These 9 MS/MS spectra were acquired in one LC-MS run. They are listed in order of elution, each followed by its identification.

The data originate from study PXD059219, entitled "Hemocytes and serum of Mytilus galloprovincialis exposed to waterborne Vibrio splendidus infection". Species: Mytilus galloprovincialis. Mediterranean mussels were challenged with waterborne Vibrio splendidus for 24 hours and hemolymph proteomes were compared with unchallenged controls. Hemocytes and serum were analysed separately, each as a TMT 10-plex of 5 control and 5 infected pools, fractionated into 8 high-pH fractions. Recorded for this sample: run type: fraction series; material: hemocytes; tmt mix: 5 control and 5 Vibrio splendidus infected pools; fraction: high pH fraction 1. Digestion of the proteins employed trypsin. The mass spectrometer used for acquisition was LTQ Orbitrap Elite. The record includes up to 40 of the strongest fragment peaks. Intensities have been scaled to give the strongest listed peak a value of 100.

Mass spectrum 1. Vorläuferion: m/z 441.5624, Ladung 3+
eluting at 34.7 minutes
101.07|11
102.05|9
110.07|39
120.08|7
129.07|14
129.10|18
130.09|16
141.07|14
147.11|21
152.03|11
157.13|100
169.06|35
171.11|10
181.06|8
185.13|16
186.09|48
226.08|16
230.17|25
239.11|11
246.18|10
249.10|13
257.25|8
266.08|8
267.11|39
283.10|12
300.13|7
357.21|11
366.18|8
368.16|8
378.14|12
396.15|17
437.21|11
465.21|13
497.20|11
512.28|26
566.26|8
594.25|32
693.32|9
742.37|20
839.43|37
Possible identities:
- ALGQNPTEHEVK 99%
Molecular formula: C56H91N17O20
Calculated mass: 1321.6626 Da
Intensity explained: 60%
Interpreted peaks: {"immonium Q": 101.07, "immonium E": 102.05, "immonium H": 110.07, "y1-H2O": 129.10, "y1-NH3": 130.09, "y1": 147.11, "a2": 157.13, "b2": 185.13, "y2": 246.18, "int GQN": 300.13, "y3-H2O": 357.21, "int HEV": 366.18, "int TEH": 368.16, "int EHE-H2O": 378.14, "int EHE": 396.15, "int PTEH": 465.21, "int TEHE": 497.20, "y4": 512.28, "int PTEHE": 594.25, "int PTEHEV": 693.32, "y6": 742.37, "y7": 839.43}

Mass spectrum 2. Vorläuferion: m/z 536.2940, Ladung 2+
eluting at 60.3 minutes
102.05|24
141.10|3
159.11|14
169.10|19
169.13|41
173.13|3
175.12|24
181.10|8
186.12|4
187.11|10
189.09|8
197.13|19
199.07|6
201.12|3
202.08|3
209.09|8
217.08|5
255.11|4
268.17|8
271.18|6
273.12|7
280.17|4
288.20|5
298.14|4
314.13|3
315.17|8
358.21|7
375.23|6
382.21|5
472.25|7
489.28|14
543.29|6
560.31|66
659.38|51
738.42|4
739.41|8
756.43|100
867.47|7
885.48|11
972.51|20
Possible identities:
- VSEPVANSLR 99%
Molecular formula: C45H78N14O16
Calculated mass: 1070.5720 Da
Intensity explained: 95%
Interpreted peaks: {"immonium E": 102.05, "a2": 159.11, "b2-H2O": 169.10, "int PV-CO": 169.13, "int SL-CO": 173.13, "y1": 175.12, "b2": 187.11, "int SE-CO": 189.09, "int PV": 197.13, "int SE-H2O": 199.07, "int SL": 201.12, "int NS": 202.08, "int SE": 217.08, "int ANS-H2O": 255.11, "int PVA": 268.17, "y2-NH3": 271.18, "int ANS": 273.12, "y2": 288.20, "b3-H2O": 298.14, "int SEP": 314.13, "int NSL": 315.17, "y3-NH3": 358.21, "y3": 375.23, "int PVAN": 382.21, "y4-NH3": 472.25, "y4": 489.28, "y5-NH3": 543.29, "y5": 560.31, "y6": 659.38, "y7-H2O": 738.42, "y7-NH3": 739.41, "y7": 756.43, "y8-H2O": 867.47, "y8": 885.48, "y9": 972.51}

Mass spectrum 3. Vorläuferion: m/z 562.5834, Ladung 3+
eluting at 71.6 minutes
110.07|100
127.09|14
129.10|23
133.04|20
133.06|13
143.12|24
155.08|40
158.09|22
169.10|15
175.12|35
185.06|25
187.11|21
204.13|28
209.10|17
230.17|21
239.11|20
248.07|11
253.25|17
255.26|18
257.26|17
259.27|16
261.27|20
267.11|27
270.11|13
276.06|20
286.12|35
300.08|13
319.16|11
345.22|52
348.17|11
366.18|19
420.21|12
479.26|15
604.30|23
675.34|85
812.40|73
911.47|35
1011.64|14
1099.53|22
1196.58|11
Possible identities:
- VDC(+57.02)DPGMVHASGDGLR 99%
Molecular formula: C67H108N22O25S2
Calculated mass: 1684.7297 Da
Intensity explained: 63%
Interpreted peaks: {"immonium H": 110.07, "int PG-CO": 127.09, "immonium C(cam)": 133.04, "int PG": 155.08, "y1-NH3": 158.09, "y1": 175.12, "a2": 187.11, "int HA": 209.10, "int DC(+57.02)-CO": 248.07, "int DPG": 270.11, "int DC(+57.02)": 276.06, "int PGM": 286.12, "y3": 345.22, "y6": 604.30, "y7": 675.34, "y8": 812.40, "y9": 911.47, "y11": 1099.53, "y12": 1196.58}

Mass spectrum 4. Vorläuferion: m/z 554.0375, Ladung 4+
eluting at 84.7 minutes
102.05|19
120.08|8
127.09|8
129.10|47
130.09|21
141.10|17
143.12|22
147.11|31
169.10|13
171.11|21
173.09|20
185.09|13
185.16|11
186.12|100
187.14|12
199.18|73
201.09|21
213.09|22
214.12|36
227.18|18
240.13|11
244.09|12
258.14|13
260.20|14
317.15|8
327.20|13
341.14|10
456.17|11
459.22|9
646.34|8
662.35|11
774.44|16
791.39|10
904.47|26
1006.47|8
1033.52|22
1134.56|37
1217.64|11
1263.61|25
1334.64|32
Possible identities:
- NVLPDQDTLDAEKKEQELK 90%
Molecular formula: C94H157N25O36
Calculated mass: 2212.1223 Da
Intensity explained: 40%
Interpreted peaks: {"immonium E": 102.05, "y1-H2O": 129.10, "y1-NH3": 130.09, "y1": 147.11, "a2": 186.12, "b2": 214.12, "y2": 260.20, "b3": 327.20, "int PDQ": 341.14, "int PDQD": 456.17, "y5": 646.34, "y6": 774.44, "y10": 1217.64}

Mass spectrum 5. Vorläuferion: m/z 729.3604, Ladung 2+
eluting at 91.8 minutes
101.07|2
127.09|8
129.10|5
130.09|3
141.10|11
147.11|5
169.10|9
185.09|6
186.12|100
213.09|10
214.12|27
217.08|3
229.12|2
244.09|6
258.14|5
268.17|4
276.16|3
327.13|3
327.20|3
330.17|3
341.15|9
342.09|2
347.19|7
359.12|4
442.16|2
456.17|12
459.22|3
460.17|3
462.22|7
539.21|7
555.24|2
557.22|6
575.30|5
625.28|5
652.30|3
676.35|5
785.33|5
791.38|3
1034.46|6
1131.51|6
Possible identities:
- NVLPDQDTLDAEK 99%
Molecular formula: C61H100N16O25
Calculated mass: 1456.7046 Da
Intensity explained: 80%
Interpreted peaks: {"immonium Q": 101.07, "y1-H2O": 129.10, "y1-NH3": 130.09, "y1": 147.11, "int PD-CO": 185.09, "a2": 186.12, "int PD": 213.09, "b2": 214.12, "int DT": 217.08, "int LD": 229.12, "int DQ": 244.09, "y2-H2O": 258.14, "y2": 276.16, "b3": 327.20, "y3-NH3": 330.17, "int PDQ": 341.15, "y3": 347.19, "int DQD": 359.12, "int PDQD": 456.17, "int DQDT": 460.17, "y4": 462.22, "int PDQDT": 557.22, "y5": 575.30, "y6": 676.35, "y7": 791.38, "y9": 1034.46, "y10": 1131.51}

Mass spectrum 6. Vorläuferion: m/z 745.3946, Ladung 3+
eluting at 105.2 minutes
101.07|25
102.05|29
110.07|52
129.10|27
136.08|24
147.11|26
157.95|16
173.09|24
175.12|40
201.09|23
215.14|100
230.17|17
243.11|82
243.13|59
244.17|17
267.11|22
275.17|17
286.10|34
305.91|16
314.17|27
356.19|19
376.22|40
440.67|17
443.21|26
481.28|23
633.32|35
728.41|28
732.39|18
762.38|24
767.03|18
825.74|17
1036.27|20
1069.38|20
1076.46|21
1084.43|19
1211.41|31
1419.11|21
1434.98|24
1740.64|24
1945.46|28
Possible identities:
- LEAELVTHEPAIQAVQETGAK 90%
Molecular formula: C97H160N26O34
Calculated mass: 2233.1590 Da
Intensity explained: 44%
Interpreted peaks: {"immonium Q": 101.07, "immonium E": 102.05, "immonium H": 110.07, "y1-H2O": 129.10, "y1": 147.11, "a2": 215.14, "b2": 243.13, "y3": 275.17, "b3": 314.17, "y4": 376.22, "b4": 443.21, "int PAIQA": 481.28, "y6": 633.32, "y7": 732.39}

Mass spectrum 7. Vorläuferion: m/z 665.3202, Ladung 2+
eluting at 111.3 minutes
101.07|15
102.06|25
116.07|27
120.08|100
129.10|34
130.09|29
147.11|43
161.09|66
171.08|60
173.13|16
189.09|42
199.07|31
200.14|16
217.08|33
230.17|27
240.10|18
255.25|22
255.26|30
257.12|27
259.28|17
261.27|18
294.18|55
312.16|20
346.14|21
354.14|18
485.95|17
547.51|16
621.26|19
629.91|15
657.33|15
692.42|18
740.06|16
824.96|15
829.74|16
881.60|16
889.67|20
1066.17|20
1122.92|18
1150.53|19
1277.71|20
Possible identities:
- TSEQNLDTFFK 90%
Molecular formula: C59H88N14O21
Calculated mass: 1328.6248 Da
Intensity explained: 45%
Interpreted peaks: {"immonium Q": 101.07, "immonium E": 102.06, "immonium F": 120.08, "y1-H2O": 129.10, "y1-NH3": 130.09, "y1": 147.11, "a2": 161.09, "b2-H2O": 171.08, "b2": 189.09, "y2": 294.18, "y5": 657.33}

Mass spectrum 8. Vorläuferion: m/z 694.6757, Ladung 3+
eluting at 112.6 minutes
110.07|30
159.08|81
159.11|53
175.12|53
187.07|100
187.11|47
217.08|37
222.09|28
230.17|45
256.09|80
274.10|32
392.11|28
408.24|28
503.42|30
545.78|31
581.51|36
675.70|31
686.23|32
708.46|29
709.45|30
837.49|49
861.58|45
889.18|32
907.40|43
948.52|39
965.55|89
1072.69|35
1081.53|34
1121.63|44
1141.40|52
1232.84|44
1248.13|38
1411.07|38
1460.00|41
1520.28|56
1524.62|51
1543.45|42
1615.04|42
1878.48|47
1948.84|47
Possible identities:
- DASVDEDGTAGVQEGLIHIR 90%
Molecular formula: C86H140N26O34
Calculated mass: 2081.0025 Da
Intensity explained: 37%
Interpreted peaks: {"immonium H": 110.07, "a2": 159.08, "y1": 175.12, "b2": 187.07, "b3-H2O": 256.09, "b3": 274.10, "y3-NH3": 408.24, "y6": 708.46, "y7": 837.49, "y8-NH3": 948.52, "y8": 965.55, "y10": 1121.63}

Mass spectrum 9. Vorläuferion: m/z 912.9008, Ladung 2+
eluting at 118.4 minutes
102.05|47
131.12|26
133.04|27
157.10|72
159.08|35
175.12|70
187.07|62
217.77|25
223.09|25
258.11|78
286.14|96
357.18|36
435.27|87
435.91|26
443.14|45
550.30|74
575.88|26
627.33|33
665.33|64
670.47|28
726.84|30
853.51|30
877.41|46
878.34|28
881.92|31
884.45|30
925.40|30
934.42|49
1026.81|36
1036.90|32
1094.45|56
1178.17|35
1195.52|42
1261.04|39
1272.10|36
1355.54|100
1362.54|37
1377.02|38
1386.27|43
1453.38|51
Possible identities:
- VGEAIC(+57.02)TC(+57.02)GPDDDIFR 99%
Molecular formula: C75H117N21O28S2
Calculated mass: 1823.7818 Da
Intensity explained: 60%
Interpreted peaks: {"immonium E": 102.05, "immonium C(cam)": 133.04, "b2": 157.10, "int GE-CO": 159.08, "y1": 175.12, "int GE": 187.07, "int GEA": 258.11, "b3": 286.14, "b4": 357.18, "y3": 435.27, "int PDDD": 443.14, "y4": 550.30, "y5": 665.33, "y7": 877.41, "y8": 934.42, "y9": 1094.45, "y10": 1195.52, "y11": 1355.54}